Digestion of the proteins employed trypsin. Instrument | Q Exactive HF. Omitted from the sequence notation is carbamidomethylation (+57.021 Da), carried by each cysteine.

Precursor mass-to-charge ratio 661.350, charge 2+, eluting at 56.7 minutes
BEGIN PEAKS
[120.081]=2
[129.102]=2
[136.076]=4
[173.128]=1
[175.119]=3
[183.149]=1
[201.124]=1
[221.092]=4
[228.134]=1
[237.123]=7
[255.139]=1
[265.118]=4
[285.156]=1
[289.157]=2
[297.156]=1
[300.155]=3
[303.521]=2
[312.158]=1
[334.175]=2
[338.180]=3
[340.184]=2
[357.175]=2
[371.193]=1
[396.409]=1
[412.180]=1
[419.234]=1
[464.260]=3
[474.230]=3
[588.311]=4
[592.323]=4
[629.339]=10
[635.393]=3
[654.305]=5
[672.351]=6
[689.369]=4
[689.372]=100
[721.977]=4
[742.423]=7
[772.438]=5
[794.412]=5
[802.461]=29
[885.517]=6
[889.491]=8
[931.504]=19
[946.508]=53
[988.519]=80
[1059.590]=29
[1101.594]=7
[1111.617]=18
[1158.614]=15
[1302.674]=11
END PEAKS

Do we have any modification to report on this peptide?
No.

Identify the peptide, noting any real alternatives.
YGLGELPQAFAR
Estimated probability: 0.99

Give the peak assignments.
175.119: y1
464.260: y4
592.323: y5
689.372: y6
802.461: y7
931.504: y8
988.519: y9
1101.594: y10
1158.614: y11
221.092: b2
334.175: b3
672.351: y6-NH3
228.134: GLG internal
297.156: PQA internal
300.155: LGE internal
340.184: ELP internal
357.175: GLGE internal
120.081: immonium F
136.076: immonium Y

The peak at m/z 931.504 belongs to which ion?
That peak, m/z 931.504, is y8: the last 8 residues (ELPQAFAR), charge 1+.

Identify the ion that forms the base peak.
That peak, m/z 689.372, is y6: the last 6 residues (PQAFAR), charge 1+.

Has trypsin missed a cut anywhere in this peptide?
No missed cleavages.

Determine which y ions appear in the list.
y1, y4, y5, y6, y7, y8, y9, y10 and y11.